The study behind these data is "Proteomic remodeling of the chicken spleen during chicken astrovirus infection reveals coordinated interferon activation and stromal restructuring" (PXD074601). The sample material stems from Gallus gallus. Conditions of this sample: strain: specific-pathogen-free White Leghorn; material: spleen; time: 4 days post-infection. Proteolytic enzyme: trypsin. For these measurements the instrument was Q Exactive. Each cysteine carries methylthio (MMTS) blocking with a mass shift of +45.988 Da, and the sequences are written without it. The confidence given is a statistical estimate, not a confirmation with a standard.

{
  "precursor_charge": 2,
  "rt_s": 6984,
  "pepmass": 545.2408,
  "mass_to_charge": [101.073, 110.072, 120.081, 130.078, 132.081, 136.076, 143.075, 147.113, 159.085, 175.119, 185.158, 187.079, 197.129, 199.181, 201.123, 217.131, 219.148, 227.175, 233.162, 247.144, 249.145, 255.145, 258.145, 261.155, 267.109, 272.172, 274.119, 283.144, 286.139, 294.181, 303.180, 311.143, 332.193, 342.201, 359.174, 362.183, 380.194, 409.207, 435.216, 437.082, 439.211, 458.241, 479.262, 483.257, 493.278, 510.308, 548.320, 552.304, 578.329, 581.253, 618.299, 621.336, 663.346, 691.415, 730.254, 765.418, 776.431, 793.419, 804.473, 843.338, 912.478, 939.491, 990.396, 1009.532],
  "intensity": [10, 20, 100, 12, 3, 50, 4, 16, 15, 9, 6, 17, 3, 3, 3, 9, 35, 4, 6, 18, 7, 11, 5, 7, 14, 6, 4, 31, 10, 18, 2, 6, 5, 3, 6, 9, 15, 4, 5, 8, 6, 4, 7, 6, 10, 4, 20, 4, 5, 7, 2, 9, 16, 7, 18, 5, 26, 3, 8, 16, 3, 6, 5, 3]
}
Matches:
- VFICGDDFK, almost certain
Mods: only the fixed ones
Share of listed intensity explained: 33%
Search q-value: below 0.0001
Observed mass: 1088.467 Da
Stretches of unproven order: V1-F2, G5-D6
Fragment matches: 120.081 = F immonium | 147.113 = y1 | 219.148 = a2 | 247.144 = b2 | 294.181 = y2 | 409.207 = y3 | 437.082 = internal-CGDD | 581.253 = y5 | 730.254 = y6 | 843.338 = y7
Apparently also in the isolation window: HELLQPFNVLYEK [z=3] - 267.109 = b2 | 380.194 = b3 | 493.278 = b4 | 552.304 = y4 | 621.336 = b5 | 765.418 = y6 | 912.478 = y7 | 1009.532 = y8